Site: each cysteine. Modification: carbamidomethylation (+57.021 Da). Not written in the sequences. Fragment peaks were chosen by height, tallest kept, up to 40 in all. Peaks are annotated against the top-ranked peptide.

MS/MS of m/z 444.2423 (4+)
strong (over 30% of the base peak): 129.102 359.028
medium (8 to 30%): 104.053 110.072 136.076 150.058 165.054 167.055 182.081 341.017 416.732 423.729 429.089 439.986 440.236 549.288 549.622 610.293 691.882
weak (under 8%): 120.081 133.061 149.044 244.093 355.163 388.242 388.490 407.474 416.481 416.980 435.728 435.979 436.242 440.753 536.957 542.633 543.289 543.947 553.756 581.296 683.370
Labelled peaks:
mz,ion
104.053,immonium M
150.058,y1
355.163,b3-NH3
439.986,p-NH3++++
440.236,p-NH3++++ isotope
549.288,y14+++
549.622,y14+++ isotope
581.296,y10++
683.370,b12-NH3++
691.882,b12++
First choice: KDQIKKMREGPAKNM
Estimated probability: 90%
PTMs: none
Calculated monoisotopic mass: 1772.9389 Da
Precursor error: +0.6 ppm
Bonds covered: 4 of 14
Protein's organism: Homo sapiens
Neutral mass: 1772.940 Da

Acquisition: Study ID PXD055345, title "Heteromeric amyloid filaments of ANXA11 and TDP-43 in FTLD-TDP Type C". The sample material stems from Homo sapiens. Recorded for this sample: material: prefrontal cortex, sarkosyl-insoluble filament extract; clinical group: FTLD-TDP type C; extract: sarkosyl-insoluble, chymotrypsin digest; fraction: 4. Peptides were generated by digestion with chymotrypsin. These are HCD spectra acquired on Q Exactive Plus.